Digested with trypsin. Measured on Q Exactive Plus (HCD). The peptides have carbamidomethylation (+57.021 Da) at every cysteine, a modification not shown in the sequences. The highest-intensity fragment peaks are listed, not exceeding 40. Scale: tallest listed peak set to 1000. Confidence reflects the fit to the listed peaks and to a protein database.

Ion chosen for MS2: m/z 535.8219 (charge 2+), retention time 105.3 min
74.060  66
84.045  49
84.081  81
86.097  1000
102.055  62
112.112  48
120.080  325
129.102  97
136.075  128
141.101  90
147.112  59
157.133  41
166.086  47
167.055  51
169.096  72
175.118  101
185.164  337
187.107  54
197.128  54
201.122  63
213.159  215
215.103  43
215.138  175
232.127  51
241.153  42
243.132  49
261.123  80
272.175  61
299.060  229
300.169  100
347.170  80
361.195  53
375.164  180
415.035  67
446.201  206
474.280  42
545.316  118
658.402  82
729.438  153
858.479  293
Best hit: VLQ[Deamidated]ALAIWR
Confidence: firm
Other candidates: none in contention
Chemical formula: C51H83N13O12; Calculated monoisotopic mass: 1069.6284 Da; Mass error: +0.8 ppm; Share of listed intensity explained: 54%; Bond coverage: 7 of 8; Neutral mass: 1069.629 Da; Order taken from the database: V1-L2
Fragment assignments: 86.097 -> immonium L/I; 175.118 -> y1; 185.164 -> a2; 213.159 -> b2; 215.138 -> internal-LQ[Deamidated]-CO; 243.132 -> internal-LQ[Deamidated]; 272.175 -> internal-IW-CO; 300.169 -> internal-IW; 361.195 -> y2; 474.280 -> y3; 545.316 -> y4; 658.402 -> y5; 729.438 -> y6; 858.479 -> y7